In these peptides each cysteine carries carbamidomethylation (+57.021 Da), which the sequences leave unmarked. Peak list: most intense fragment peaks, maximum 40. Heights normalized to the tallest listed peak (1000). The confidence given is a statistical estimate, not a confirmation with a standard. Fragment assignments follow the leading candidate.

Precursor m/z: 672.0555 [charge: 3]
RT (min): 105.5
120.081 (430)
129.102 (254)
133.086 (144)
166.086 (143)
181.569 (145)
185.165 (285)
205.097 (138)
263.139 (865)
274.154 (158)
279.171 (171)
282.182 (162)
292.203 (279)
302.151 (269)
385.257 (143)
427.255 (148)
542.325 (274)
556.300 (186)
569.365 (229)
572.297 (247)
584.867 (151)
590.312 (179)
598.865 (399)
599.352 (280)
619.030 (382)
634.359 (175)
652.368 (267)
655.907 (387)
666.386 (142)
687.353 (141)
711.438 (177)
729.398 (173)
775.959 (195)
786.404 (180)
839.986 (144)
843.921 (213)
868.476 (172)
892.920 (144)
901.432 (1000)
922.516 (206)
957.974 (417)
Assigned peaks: 279.171 (y2); 922.516 (y16 2+); 569.365 (b5); 729.398 (b6); 542.325 (b9 2+); 598.865 (b10 2+); 711.438 (b12 2+); 775.959 (b13 2+); 839.986 (b14 2+); 666.386 (p-NH3 3+); 120.081 (F immonium)
Top candidate: K[Trimethyl]GIIDCVVRIPKEQGFL (confidence 0.75)

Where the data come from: Sample origin: Homo sapiens. Proteins were subjected to digestion with chymotrypsin. Which instrument and fragmentation? Orbitrap Eclipse and HCD.